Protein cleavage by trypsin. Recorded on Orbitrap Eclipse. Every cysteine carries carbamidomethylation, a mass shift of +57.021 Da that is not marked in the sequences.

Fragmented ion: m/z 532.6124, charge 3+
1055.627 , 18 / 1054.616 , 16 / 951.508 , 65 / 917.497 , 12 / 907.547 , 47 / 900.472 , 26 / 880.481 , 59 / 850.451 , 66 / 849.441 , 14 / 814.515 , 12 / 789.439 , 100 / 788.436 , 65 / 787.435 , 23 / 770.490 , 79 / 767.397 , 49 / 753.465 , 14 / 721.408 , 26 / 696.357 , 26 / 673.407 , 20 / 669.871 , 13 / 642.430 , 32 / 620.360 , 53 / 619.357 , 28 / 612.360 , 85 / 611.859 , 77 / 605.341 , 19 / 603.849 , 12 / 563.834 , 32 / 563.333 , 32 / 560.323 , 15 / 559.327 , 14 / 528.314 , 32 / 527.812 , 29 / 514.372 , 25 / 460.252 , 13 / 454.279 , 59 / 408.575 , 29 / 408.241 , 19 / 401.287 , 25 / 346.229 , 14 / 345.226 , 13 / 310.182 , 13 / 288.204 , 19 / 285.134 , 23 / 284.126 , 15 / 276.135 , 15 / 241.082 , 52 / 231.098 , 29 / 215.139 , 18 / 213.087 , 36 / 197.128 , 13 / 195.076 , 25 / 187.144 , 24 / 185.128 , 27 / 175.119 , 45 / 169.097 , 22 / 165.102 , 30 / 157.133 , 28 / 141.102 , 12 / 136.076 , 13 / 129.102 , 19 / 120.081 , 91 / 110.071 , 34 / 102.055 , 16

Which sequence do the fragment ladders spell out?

The neutral mass is 1594.815 Da for the 3+ precursor at m/z 532.6124.

y series, reading in from the C-terminus, initial value water plus a proton (19.018):
y1 175.119: +156.101 = R
y2 288.204: +113.085 = L/I
y3 401.287: +113.083 = L/I
y4 514.372: +113.085 = L/I
y5 642.430: +128.058 = Q
y6 770.490: +128.060 = Q
y7 907.547: +137.057 = H
y8 1054.616: +147.069 = F
Remainder from the last y ion to MH+: 541.21 = a stretch of undetermined residues

Result: [541.21]FHQQLLLR, incomplete where a mass is shown. L = Leu or Ile.

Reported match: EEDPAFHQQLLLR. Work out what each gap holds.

Gap 541.21 -> EEDPA (541.202)
Total: 1594.810 Da calculated, 1594.815 Da from the precursor.

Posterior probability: 99%
Peak identities:
mz,ion
102.055,a1
110.071,imm. H
120.081,imm. F
175.119,y1
231.098,a2
241.082,b2-H2O
284.126,internal DPA
288.204,y2
401.287,y3
408.241,y10+++
454.279,y7++
514.372,y4
527.812,y8++
528.314,y8++ iso1
563.333,y9++
563.834,y9++ iso1
611.859,y10++
612.360,y10++ iso1
642.430,y5
753.465,y6-NH3
770.490,y6
907.547,y7
1054.616,y8
1055.627,y8 iso1